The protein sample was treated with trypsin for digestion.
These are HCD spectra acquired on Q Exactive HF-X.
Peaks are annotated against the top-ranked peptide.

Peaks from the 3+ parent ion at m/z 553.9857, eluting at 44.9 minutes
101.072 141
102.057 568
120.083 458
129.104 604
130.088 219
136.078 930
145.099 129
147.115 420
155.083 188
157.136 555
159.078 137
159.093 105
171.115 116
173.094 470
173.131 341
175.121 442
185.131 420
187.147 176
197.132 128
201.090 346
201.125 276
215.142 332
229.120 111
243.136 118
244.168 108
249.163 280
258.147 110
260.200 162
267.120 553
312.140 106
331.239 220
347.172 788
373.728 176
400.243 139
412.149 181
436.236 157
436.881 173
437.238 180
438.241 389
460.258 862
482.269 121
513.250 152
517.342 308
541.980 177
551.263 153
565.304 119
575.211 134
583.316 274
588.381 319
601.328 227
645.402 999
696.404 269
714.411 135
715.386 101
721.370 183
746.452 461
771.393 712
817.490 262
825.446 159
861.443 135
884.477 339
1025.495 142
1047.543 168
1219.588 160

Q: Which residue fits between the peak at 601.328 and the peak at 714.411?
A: The two peaks differ by 113.083; this matches leucine or isoleucine (L/I), residue mass 113.084.

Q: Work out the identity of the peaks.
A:
147.115  y1 +K
260.200  y2 +L
331.239  y3 +A
517.342  y5 +SV
588.381  y6 +A
645.402  y7 +G
746.452  y8 +T
373.728  y8 2+
817.490  y9 +A
243.136  b2 +EL
601.328  b5 +KET
714.411  b6 +L
129.104  y1-H2O
130.088  y1-NH3
400.243  y9-H2O 2+
482.269  b4-H2O
583.316  b5-H2O
696.404  b6-H2O
825.446  b7-H2O
102.057  a1
215.142  a2
258.147  int ASV

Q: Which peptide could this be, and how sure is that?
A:
#1 ELKETLEATGASVALK: 99%

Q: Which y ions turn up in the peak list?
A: y1, y2, y3, y5, y6, y7, y8 and y9.